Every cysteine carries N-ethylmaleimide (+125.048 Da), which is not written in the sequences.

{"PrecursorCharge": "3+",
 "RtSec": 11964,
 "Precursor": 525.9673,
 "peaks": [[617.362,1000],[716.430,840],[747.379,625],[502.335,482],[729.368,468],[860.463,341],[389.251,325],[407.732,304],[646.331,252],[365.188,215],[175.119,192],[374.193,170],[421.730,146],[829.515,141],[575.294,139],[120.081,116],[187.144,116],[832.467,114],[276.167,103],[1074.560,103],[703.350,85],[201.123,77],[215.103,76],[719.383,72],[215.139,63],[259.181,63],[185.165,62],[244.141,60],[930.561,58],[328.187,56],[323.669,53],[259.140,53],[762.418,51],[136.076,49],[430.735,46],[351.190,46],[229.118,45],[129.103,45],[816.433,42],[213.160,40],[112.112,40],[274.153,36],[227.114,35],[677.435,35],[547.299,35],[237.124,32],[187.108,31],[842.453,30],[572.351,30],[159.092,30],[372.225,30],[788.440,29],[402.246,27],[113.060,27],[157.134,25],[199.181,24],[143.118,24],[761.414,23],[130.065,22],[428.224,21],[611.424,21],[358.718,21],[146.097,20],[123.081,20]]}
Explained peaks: 175.119 [y1 +R]; 276.167 [y2 +T]; 389.251 [y3 +I]; 502.335 [y4 +I]; 617.362 [y5 +D]; 716.430 [y6 +V]; 358.718 [y6^2+]; 829.515 [y7 +I]; 930.561 [y8 +T]; 244.141 [b2 +SR]; 428.224 [b4 +PS]; 575.294 [b5 +F]; 646.331 [b6 +A]; 323.669 [b6^2+]; 747.379 [b7 +T]; 374.193 [b7^2+]; 860.463 [b8 +I]; 430.735 [b8^2+]; 1074.560 [b10 +VD]; 259.140 [y2-NH3]; 372.225 [y3-NH3]; 227.114 [b2-NH3]; 729.368 [b7-H2O]; 365.188 [b7-H2O^2+]; 842.453 [b8-H2O]; 421.730 [b8-H2O^2+]; 547.299 [a5]; 719.383 [a7]; 832.467 [a8]; 185.165 [internal IV-CO]; 187.108 [internal VD-CO]; 187.144 [internal TI-CO]; 201.123 [internal DI-CO]; 213.160 [internal IV]; 215.103 [internal VD]; 215.139 [internal TI]; 229.118 [internal DI]; 328.187 [internal IVD]; 120.081 [F immonium]
Best hit: SRPSFATIVDIITR
Certainty: 0.99
Other possibilities: none close
Modifications: none
Calculated monoisotopic mass: 1574.8780 Da
Error: +1.3 ppm
Matched intensity: 86%
Bonds covered: 11 of 13
Species: Drosophila melanogaster
Order taken from the database: S1-R2, P3-S4

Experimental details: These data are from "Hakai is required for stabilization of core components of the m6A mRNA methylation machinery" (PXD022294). The sample originates from Drosophila melanogaster. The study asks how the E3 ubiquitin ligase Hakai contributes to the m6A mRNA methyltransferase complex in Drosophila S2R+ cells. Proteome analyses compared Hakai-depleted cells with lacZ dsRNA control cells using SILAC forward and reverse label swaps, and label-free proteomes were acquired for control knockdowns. Protein cleavage by trypsin. Run on Q Exactive Plus, fragmented with HCD.